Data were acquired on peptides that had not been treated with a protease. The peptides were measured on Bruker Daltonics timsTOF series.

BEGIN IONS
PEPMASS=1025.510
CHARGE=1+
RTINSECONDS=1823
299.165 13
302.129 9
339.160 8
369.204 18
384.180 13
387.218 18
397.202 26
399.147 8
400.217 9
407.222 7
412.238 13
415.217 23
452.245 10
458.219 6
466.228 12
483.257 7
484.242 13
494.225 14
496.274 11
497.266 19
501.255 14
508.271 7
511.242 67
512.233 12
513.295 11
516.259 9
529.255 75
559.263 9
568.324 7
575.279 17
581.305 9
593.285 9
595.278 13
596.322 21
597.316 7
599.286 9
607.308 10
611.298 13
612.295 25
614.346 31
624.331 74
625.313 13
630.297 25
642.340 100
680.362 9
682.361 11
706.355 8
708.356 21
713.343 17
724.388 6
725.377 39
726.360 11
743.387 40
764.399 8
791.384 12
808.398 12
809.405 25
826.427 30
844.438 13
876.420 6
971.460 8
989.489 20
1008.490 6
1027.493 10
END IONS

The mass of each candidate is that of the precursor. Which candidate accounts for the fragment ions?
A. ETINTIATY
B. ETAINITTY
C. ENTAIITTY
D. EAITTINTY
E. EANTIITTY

Select B (ETAINITTY).

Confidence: 99%
Matched peaks: 299.165 int AIN, 302.129 b3, 384.180 y3, 387.218 a4, 397.202 b4-H2O, 400.217 int TAIN, 415.217 b4, 497.266 y4, 511.242 b5-H2O, 512.233 b5-NH3, 529.255 b5, 593.285 y5-H2O, 611.298 y5, 614.346 a6, 624.331 b6-H2O, 625.313 b6-NH3, 642.340 b6, 706.355 y6-H2O, 724.388 y6, 725.377 b7-H2O, 726.360 b7-NH3, 743.387 b7, 826.427 b8-H2O, 844.438 b8, 1008.490 precursor-NH3